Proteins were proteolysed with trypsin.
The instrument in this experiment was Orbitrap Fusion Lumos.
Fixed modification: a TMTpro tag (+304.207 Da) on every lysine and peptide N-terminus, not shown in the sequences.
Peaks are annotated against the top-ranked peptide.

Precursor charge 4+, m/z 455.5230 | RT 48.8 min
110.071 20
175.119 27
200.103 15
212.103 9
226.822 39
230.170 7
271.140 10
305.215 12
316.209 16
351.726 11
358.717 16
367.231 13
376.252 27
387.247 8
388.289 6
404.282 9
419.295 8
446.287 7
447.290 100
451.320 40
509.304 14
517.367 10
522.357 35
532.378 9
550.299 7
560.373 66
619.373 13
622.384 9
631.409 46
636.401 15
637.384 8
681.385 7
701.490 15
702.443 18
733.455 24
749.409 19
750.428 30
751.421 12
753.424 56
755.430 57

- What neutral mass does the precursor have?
  1818.063 Da = 4 × (m/z − 1.00728).

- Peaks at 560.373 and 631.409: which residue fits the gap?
  Peak-to-peak difference 71.036; matches alanine (A), residue mass 71.037.

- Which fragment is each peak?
  451.320: y1
522.357: y2
636.401: y3
733.455: y4
367.231: y4^2+
376.252: b1
447.290: b2
560.373: b3
631.409: b4
702.443: b5
619.373: y3-NH3
358.717: y4-NH3^2+
419.295: a2
532.378: a3
200.103: int. AQ
212.103: int. NP
271.140: int. AAQ
305.215: tag ion

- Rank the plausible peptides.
  AAIAAAQANPNAK
Probability: 99%

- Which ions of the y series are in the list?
  y1, y2, y3 and y4.

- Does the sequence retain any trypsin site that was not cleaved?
  None present.

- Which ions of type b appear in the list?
  b1, b2, b3, b4 and b5.